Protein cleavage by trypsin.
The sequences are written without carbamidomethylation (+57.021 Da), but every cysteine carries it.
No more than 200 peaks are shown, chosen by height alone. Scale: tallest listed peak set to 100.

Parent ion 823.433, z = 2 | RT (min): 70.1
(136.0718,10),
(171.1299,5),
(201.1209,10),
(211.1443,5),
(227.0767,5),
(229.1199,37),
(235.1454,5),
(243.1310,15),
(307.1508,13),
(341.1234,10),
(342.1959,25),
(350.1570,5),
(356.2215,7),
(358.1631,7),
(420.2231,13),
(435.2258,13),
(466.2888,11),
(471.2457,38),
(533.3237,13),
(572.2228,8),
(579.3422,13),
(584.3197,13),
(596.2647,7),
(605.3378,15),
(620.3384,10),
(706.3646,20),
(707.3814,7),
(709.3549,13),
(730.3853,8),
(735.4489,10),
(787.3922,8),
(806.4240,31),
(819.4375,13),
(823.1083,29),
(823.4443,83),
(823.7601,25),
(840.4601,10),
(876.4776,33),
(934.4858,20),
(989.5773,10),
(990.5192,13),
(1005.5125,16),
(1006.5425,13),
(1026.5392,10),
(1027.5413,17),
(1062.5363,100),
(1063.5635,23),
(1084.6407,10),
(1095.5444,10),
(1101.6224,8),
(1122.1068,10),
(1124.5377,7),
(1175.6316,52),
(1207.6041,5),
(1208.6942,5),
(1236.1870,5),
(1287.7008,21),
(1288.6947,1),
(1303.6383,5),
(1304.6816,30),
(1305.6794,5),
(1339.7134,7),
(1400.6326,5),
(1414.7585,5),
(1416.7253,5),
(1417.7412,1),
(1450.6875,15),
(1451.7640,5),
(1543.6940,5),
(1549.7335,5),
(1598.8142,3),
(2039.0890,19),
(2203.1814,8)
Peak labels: 420.2231 (y3) | 620.3384 (y5) | 806.4240 (y6) | 934.4858 (y7) | 1005.5125 (y8) | 1062.5363 (y9) | 1175.6316 (y10) | 1304.6816 (y11) | 229.1199 (b2) | 342.1959 (b3) | 471.2457 (b4) | 584.3197 (b5) | 840.4601 (b8) | 1026.5392 (b9) | 1339.7134 (b12) | 1095.5444 (b10-H2O) | 201.1209 (a2) | 356.2215 (internal-ILE) | 1305.6794 (y11 isotope)
Suggested sequence: DILEIGAQWSILCK
Conf.: secure, 99%
Modifications: only the fixed ones; Calculated mass: 1644.8545 Da; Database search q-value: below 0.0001; Measured neutral mass: 1644.851 Da; Order taken from the database: D1-I2, S10-I11, C13-K14